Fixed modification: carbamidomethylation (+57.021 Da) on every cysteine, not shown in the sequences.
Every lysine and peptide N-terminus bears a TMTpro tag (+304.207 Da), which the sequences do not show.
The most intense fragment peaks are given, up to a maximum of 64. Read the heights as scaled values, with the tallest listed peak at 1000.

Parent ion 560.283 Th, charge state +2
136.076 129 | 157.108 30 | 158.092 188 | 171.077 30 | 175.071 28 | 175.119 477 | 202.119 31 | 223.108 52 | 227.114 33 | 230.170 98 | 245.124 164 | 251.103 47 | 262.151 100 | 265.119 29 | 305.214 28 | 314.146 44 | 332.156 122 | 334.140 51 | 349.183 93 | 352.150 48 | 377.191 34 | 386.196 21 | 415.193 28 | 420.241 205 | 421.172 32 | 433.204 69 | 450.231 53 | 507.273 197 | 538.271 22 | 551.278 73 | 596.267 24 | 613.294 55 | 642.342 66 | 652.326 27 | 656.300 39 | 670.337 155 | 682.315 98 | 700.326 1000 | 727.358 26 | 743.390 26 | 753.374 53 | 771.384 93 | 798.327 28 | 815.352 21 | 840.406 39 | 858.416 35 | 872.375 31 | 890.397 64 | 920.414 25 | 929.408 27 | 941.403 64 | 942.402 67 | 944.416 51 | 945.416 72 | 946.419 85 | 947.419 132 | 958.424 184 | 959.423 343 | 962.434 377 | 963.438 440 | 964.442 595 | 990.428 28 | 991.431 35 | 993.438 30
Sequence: DSYTSSR 99%
Modifications: only the fixed ones | Calculated mass: 1118.5529 Da | Intensity explained: 55% | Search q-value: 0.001 | Measured neutral mass: 1118.551 Da
Annotation: 175.119 y1+ | 262.151 y2+ | 349.183 y3+ | 450.231 y4+ | 613.294 y5+ | 700.326 y6+ | 420.241 b1+ | 507.273 b2+ | 670.337 b3+ | 771.384 b4+ | 858.416 b5+ | 157.108 y1-H2O+ | 158.092 y1-NH3+ | 245.124 y2-NH3+ | 332.156 y3-NH3+ | 433.204 y4-NH3+ | 596.267 y5-NH3+ | 682.315 y6-H2O+ | 652.326 b3-H2O+ | 753.374 b4-H2O+ | 840.406 b5-H2O+ | 642.342 a3+ | 743.390 a4+ | 551.278 precursor-H2O++ | 175.071 SS internal | 223.108 SY-CO internal | 251.103 SY internal | 265.119 YT internal | 334.140 SYT-H2O internal | 352.150 SYT internal | 136.076 imm. Y | 305.214 tag ion

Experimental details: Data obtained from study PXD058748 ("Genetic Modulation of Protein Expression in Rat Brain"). Sample species: Rattus norvegicus. Conditions of this sample: material: whole brain. Proteins were digested with trypsin. Acquired on Orbitrap Fusion with HCD.